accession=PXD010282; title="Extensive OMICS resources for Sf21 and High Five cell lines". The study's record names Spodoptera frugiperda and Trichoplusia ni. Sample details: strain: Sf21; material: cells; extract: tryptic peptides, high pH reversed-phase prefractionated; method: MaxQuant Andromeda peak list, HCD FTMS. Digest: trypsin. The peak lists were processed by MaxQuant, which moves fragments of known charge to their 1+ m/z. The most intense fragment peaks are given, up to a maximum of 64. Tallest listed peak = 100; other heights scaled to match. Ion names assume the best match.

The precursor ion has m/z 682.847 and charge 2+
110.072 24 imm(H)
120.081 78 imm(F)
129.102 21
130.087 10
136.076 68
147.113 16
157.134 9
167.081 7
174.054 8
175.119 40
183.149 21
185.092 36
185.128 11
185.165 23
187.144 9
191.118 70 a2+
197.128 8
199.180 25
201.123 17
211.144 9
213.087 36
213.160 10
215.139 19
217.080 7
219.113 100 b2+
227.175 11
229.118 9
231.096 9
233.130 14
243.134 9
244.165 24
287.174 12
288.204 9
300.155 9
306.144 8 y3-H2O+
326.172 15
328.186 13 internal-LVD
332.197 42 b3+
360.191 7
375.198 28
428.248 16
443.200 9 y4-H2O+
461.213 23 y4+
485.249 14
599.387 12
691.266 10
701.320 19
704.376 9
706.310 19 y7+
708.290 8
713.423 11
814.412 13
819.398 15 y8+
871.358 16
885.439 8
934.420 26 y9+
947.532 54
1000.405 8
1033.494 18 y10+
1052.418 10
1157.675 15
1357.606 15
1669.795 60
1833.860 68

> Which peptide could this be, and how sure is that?
AFLVDLGSTHGTF
Reliability: confident
Not ruled out: none in contention